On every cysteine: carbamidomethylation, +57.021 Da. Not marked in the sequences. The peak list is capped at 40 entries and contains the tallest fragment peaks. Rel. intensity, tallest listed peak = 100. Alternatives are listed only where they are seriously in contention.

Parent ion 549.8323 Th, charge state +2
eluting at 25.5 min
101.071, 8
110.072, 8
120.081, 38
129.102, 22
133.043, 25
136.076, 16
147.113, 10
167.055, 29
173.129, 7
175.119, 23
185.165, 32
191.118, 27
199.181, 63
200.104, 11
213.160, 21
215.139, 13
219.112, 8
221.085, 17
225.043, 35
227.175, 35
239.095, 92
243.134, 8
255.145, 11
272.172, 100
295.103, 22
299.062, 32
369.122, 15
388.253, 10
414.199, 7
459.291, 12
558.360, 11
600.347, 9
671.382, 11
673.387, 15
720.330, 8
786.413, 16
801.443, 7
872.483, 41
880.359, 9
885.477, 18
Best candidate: ILAQDVAQLK
Assignment confidence: 99%
Lower-ranked matches: none close
Formula: C49H87N13O15; Theoretical neutral mass: 1097.6445 Da; Error: +5.1 ppm; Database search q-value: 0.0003; Observed mass: 1097.650 Da
Fragment matches: 101.07 immonium Q, 129.10 y_1-H2O, 147.11 y_1, 199.18 a_2, 227.18 b_2, 388.25 y_3, 414.20 AQDV internal, 459.29 y_4, 558.36 y_5, 673.39 y_6, 801.44 y_7, 872.48 y_8

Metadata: The sample material stems from Homo sapiens. The sample: strain: 5-8F nasopharyngeal carcinoma cell line; material: cell lysate; health: nasopharyngeal carcinoma; extract: anti-EphA2 co-immunoprecipitate, SDS-PAGE in-gel tryptic digest. Digestion enzyme: trypsin. For these measurements the instrument was Q Exactive and fragmentation was done by HCD.